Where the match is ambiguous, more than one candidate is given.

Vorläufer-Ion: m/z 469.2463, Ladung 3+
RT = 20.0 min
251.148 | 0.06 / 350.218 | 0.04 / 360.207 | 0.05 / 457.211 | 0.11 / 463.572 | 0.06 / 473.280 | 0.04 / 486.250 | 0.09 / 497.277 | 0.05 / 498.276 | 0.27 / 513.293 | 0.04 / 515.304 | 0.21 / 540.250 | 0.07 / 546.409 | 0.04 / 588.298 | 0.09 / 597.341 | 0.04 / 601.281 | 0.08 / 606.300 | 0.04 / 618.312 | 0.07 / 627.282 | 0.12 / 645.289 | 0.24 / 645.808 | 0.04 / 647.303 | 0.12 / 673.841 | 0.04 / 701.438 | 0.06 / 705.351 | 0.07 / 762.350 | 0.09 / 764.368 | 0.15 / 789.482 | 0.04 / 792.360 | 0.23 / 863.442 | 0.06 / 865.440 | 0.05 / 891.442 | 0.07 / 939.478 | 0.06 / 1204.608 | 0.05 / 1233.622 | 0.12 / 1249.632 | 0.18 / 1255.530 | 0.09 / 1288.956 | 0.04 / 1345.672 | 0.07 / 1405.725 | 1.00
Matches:
1. RGNETSFVPSRR, 90%
Modifications: none; Calculated mass: 1404.7222 Da; Precursor mass error: -3.7 ppm; Explained intensity: 64%; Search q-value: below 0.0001; Observed mass: 1404.717 Da; Residues whose order the peaks leave open: G2-E4, T5-S6, P9-R12
Fragment annotation: b4 at 457.21, precursor-NH3^3+ at 463.57, y4-NH3 at 498.28, y4 at 515.30, b5-H2O at 540.25, y10-NH3^2+ at 588.30, y5-NH3 at 597.34, b6-H2O at 627.28, b6 at 645.29, a7 at 764.37, b7 at 792.36, b8 at 891.44, y11 at 1249.63, precursor at 1405.73

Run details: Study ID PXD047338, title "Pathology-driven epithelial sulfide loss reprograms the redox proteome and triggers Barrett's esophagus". Organism: Homo sapiens. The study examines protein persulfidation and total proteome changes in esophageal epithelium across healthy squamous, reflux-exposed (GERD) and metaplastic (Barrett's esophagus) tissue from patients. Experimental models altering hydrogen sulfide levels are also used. Biopsies lysed in HEN buffer with NBF-Cl; persulfidated proteins enriched (dimedone-based switch) or total proteome after methanol/chloroform precipitation; trypsin digestion, HLB desalting; nanoLC C18 gradient, timsTOF Pro 2 PASEF DDA; PEAKS Online. Recorded for this sample: material: esophageal biopsy. The digestion used trypsin. The instrument used was timsTOF Pro 2.